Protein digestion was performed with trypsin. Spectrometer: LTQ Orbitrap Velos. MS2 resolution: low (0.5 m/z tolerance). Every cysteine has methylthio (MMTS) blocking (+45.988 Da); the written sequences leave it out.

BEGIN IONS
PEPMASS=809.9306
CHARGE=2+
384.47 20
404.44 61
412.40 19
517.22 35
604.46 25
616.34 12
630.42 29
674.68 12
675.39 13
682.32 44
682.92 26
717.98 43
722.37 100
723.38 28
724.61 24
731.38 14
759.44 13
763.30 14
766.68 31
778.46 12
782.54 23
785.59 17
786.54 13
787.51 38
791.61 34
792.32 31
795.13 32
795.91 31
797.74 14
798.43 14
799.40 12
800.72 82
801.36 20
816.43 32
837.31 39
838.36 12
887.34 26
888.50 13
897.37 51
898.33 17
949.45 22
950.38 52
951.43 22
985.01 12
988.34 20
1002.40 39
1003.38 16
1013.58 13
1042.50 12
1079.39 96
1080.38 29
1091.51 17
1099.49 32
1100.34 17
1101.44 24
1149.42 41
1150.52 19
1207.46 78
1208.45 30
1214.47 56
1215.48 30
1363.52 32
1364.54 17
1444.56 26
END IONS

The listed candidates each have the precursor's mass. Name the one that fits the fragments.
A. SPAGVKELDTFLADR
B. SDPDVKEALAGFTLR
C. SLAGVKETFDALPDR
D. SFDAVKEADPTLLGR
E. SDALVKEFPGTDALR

Answer: A

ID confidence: probable
Annotated peaks: 722.37 (y6) | 837.31 (y7) | 950.38 (y8) | 1079.39 (y9) | 1207.46 (y10) | 604.46 (y10^2) | 1363.52 (y12) | 682.32 (y12^2) | 717.98 (y13^2) | 897.37 (b9) | 1444.56 (b14) | 800.72 (parent-H2O^2) | 723.38 (y6 M+1) | 838.36 (y7 M+1) | 898.33 (b9 M+1) | 951.43 (y8 M+1) | 1080.38 (y9 M+1) | 1208.45 (y10 M+1) | 1364.54 (y12 M+1)